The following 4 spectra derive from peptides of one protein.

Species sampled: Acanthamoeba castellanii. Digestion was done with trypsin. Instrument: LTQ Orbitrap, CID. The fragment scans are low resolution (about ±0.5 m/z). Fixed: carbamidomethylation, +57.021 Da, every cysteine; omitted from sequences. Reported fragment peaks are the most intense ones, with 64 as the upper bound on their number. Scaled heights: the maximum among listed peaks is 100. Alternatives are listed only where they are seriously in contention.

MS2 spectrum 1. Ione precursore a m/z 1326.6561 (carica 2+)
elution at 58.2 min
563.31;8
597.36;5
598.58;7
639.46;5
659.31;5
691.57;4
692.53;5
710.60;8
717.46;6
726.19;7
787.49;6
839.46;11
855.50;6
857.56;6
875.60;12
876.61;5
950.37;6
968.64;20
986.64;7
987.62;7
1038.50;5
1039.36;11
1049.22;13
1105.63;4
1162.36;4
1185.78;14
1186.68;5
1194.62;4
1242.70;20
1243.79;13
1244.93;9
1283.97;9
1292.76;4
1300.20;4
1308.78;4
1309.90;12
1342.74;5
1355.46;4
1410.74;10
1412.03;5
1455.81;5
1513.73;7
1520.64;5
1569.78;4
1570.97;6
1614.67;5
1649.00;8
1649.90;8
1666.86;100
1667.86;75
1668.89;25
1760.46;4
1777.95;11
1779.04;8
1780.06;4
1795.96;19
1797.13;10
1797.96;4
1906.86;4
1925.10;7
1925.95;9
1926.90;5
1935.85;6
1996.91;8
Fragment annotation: 717.46 [y7+], 875.60 [y9+], 1038.50 [y10+], 1185.78 [y11+], 1242.70 [y12+], 1455.81 [y14+], 1569.78 [y16+], 1666.86 [y17+], 1795.96 [y18+], 1925.10 [y19+], 1049.22 [y21++], 1105.63 [y22++], 1162.36 [y23++], 986.64 [b9+], 1410.74 [b14+], 1777.95 [b17+], 1649.00 [y17-H2O+], 639.46 [b6-H2O+], 710.60 [b7-H2O+], 839.46 [b8-H2O+], 968.64 [b9-H2O+], 876.61 [y9+ isotope], 1186.68 [y11+ isotope], 1243.79 [y12+ isotope], 1667.86 [y17+ isotope], 1779.04 [b17+ isotope], 1797.13 [y18+ isotope], 1925.95 [y19+ isotope]
Best candidate: ESLLLTAEEPGGNVGFYSADGDLLGK (0.99)

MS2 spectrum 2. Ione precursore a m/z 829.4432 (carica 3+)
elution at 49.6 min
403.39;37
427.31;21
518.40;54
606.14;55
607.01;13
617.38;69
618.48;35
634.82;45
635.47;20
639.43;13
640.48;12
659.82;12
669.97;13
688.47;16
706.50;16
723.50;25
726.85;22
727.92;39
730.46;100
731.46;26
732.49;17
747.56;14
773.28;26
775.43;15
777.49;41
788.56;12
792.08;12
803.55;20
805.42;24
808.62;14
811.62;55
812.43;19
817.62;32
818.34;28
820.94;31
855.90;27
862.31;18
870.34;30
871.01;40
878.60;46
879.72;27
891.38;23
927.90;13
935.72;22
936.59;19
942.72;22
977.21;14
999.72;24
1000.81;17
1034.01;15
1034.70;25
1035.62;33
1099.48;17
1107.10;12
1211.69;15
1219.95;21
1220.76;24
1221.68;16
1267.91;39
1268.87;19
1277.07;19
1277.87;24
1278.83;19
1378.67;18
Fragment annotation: 403.39 [y3+], 518.40 [y4+], 617.38 [y5+], 730.46 [y6+], 942.72 [y8+], 999.72 [y9+], 606.14 [y11++], 1267.91 [y12+], 634.82 [y12++], 669.97 [y13++], 805.42 [y16++], 855.90 [y17++], 891.38 [y18++], 706.50 [b6+], 777.49 [b7+], 878.60 [b8+], 1034.70 [b10+], 1219.95 [b12+], 773.28 [b16++], 688.47 [b6-H2O+], 935.72 [b9+ or b19++], 618.48 [y5+ isotope], 731.46 [y6+ isotope], 879.72 [b8+ isotope], 1000.81 [y9+ isotope], 1268.87 [y12+ isotope]
Best candidate: FKTESIATGVNAGPNGLVIVDMPR (0.99)

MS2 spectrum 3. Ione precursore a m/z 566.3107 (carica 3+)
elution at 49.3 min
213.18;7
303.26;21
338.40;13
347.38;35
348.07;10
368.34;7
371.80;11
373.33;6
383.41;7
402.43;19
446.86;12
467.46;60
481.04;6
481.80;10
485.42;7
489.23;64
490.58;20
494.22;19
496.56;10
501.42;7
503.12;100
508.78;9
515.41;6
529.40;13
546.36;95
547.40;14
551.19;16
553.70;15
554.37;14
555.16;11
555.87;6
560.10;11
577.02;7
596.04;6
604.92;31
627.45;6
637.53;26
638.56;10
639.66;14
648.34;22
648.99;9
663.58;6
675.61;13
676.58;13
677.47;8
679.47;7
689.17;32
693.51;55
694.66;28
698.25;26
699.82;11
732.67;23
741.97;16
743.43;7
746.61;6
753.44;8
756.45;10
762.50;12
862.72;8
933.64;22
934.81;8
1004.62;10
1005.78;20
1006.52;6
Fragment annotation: 303.26 [y2+], 402.43 [y3+], 489.23 [y4+], 546.36 [y5+], 693.51 [y6+], 347.38 [y6++], 446.86 [y9++], 637.53 [b5+], 862.72 [b8+], 933.64 [b9+], 467.46 [b9++], 1004.62 [b10+], 503.12 [b10++], 648.34 [b13++], 698.25 [b14++], 529.40 [y5-NH3+], 639.66 [b13-H2O++], 689.17 [b14-H2O++], 547.40 [y5+ isotope], 638.56 [b5+ isotope], 694.66 [y6+ isotope], 934.81 [b9+ isotope]
Best candidate: KLFTFPAGAAFGSVQR (0.99)

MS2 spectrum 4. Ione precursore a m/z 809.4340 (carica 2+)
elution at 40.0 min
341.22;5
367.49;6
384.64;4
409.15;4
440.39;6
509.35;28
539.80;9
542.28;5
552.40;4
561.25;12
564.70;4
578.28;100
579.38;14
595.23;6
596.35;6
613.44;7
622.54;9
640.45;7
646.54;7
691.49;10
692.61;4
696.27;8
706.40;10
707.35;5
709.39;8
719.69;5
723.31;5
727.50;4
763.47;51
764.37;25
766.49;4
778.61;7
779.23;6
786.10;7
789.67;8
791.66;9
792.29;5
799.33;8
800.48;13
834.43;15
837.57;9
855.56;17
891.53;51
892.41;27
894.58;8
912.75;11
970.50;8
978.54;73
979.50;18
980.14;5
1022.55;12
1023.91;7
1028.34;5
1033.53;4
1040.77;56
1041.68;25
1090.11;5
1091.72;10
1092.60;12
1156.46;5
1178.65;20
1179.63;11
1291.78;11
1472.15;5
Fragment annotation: 578.28 [y5+], 706.40 [y6+], 763.47 [y7+], 834.43 [y8+], 891.53 [y9+], 978.54 [y10+], 1091.72 [y11+], 1178.65 [y12+], 1291.78 [y13+], 646.54 [y13++], 440.39 [b5+], 640.45 [b7+], 727.50 [b8+], 855.56 [b10+], 1040.77 [b12+], 561.25 [y5-NH3+], 509.35 [b6-H2O+], 622.54 [b7-H2O+], 766.49 [b9-H2O+], 837.57 [b10-H2O+], 894.58 [b11-H2O+], 1022.55 [b12-H2O+], 800.48 [precursor-H2O++], 579.38 [y5+ isotope], 707.35 [y6+ isotope], 764.37 [y7+ isotope], 892.41 [y9+ isotope], 979.50 [y10+ isotope], 1041.68 [b12+ isotope], 1179.63 [y12+ isotope]
Best candidate: VGAVLSLSGAGQPNGYK (0.99)

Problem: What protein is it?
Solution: Leucine-binding protein domain-containing protein (ACA1_109120, L8GCL7).

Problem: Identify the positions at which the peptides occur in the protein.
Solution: ESLLLTAEEPGGNVGFYSADGDLLGK (27-52), KLFTFPAGAAFGSVQR (105-120), FKTESIATGVNAGPNGLVIVDMPR (342-365), VGAVLSLSGAGQPNGYK (377-393).

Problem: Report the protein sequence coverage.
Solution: A total of 83 of 601 residues (14%).